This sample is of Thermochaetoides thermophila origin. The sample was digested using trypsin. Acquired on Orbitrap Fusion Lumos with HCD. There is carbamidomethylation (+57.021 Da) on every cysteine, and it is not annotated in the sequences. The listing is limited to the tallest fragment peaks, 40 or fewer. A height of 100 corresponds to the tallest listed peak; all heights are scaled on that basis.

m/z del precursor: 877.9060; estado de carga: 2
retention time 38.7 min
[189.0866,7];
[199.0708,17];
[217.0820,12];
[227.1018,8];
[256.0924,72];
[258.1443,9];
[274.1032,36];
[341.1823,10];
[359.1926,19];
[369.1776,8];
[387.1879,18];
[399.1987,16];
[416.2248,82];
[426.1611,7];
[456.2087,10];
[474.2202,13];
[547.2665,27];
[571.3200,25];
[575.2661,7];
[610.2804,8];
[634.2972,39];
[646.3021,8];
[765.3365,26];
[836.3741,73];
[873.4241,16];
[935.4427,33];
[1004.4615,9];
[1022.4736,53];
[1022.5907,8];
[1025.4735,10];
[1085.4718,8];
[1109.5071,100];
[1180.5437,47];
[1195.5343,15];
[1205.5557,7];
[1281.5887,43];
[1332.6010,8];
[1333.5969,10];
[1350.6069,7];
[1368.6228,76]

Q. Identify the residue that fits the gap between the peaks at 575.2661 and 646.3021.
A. The match is alanine (A): gap 71.0360, residue mass 71.0371.

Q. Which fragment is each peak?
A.
189.0866,a2
199.0708,b2-H2O
217.0820,b2
256.0924,b3-H2O
258.1443,internal-GLS
274.1032,b3
359.1926,a4
369.1776,b4-H2O
387.1879,b4
399.1987,y4-NH3
416.2248,y4
456.2087,b5-H2O
474.2202,b5
547.2665,y5
575.2661,b6
634.2972,y6
646.3021,b7
765.3365,y7
836.3741,y8
935.4427,y9
1004.4615,y10-H2O
1022.4736,y10
1109.5071,y11
1180.5437,y12
1281.5887,y13
1350.6069,y14-H2O
1368.6228,y14

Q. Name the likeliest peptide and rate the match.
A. DTGLSTASSVAMSMPGSR
Chance of being right: 99%
Other contenders: none found